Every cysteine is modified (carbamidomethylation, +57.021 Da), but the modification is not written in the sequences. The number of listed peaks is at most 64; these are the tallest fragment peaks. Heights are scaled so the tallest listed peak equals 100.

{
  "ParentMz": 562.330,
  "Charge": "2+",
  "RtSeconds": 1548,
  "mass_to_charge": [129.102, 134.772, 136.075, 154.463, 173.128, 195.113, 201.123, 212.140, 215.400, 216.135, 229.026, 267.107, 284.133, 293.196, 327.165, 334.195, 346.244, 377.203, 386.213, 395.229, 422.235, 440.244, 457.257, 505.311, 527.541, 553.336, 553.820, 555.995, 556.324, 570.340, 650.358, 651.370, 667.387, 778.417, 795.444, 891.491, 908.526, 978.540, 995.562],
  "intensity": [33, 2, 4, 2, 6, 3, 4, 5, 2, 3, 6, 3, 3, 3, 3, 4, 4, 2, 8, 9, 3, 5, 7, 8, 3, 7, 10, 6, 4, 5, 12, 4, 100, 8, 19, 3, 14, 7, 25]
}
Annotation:
ion	m/z
int SL-CO	173.13
int SL	201.12
b2	216.14
y6++	334.20
y3	386.21
b4-NH3	440.24
y4	457.26
precursor-H2O++	553.34
precursor-NH3++	553.82
y5	570.34
y6-NH3	650.36
y6	667.39
y7-NH3	778.42
y7	795.44
y8-NH3	891.49
y8	908.53
y9-NH3	978.54
y9	995.56
Proposed peptides:
1. KSLQPLAPRN [0.99]
Calculated mass: 1122.6509 Da | Backbone bonds with an ion: 7 of 9 | Organism: Homo sapiens | Stretches of unproven order: P8-N10

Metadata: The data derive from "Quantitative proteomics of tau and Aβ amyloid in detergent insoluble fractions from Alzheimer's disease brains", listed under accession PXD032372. The biological material was derived from Homo sapiens. Sarkosyl-insoluble pellets from frontal cortex of Alzheimer's disease brains were analysed by quantitative proteomics to measure amyloid-beta and tau peptides and their modifications. All runs are from AD brains; there is no control group. Sample conditions: material: frontal cortex; clinical group: Alzheimer's disease. Proteins were subjected to digestion with Lys-N. Data were collected with HCD fragmentation on Orbitrap Eclipse.